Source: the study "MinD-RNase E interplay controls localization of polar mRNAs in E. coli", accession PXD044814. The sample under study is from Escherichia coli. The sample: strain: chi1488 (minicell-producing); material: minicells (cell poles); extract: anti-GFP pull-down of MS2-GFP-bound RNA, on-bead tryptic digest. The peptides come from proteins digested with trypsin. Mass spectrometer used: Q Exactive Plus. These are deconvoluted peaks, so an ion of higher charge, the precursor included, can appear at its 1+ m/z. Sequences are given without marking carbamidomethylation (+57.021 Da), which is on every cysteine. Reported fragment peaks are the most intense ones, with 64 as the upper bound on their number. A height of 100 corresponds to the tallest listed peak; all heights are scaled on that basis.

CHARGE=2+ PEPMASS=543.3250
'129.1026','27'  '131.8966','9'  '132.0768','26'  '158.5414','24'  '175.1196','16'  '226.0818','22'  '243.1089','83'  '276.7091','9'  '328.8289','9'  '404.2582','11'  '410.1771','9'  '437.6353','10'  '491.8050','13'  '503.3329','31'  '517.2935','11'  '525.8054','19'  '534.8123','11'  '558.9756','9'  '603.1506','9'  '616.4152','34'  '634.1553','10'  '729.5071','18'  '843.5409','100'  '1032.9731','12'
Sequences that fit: {"NQNLLVTKR": 0.99}
Chemical formula: C46H84N16O14 | Calculated mass: 1084.6353 Da | Bonds covered: 6 of 8 | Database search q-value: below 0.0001 | From protein: Ribonucleoside-diphosphate reductase 1 subunit alpha (nrdA, P00452) | Protein's organism: Escherichia coli
Peak assignments: 175.12: y1; 226.08: b2-NH3; 243.11: b2; 404.26: y3; 503.33: y4; 534.81: parent-NH3 2+; 616.42: y5; 729.51: y6; 843.54: y7